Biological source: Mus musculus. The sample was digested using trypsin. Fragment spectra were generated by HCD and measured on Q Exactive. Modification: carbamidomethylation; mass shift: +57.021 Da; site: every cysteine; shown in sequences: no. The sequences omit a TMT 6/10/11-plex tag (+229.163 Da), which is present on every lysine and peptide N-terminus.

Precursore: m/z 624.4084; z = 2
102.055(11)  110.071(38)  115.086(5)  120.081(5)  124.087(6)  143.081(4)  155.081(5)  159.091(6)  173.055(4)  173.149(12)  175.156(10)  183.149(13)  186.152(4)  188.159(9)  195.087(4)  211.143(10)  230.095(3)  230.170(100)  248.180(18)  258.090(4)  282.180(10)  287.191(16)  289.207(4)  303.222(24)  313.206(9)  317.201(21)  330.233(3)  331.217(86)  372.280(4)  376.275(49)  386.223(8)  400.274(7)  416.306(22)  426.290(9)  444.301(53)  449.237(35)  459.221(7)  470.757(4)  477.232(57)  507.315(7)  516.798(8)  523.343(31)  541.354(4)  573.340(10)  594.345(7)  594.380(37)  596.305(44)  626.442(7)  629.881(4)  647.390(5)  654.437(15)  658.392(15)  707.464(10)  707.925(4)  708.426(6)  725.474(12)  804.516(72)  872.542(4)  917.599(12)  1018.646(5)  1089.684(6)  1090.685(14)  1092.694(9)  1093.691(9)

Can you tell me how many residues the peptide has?
7 residues long.

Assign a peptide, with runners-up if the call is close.
TLPIAFK
Match confidence: very strong

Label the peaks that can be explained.
120.081 = immonium F | 183.149 = internal LP-28 | 211.143 = internal LP | 230.170 = intact tag | 282.180 = internal PIA | 303.222 = a1 | 331.217 = b1 | 376.275 = y1 | 416.306 = a2 | 426.290 = b2-18 | 444.301 = b2 | 523.343 = y2 | 541.354 = b3 | 594.380 = y3 | 626.442 = a4 | 654.437 = b4 | 707.464 = y4 | 725.474 = b5 | 804.516 = y5 | 872.542 = b6 | 917.599 = y6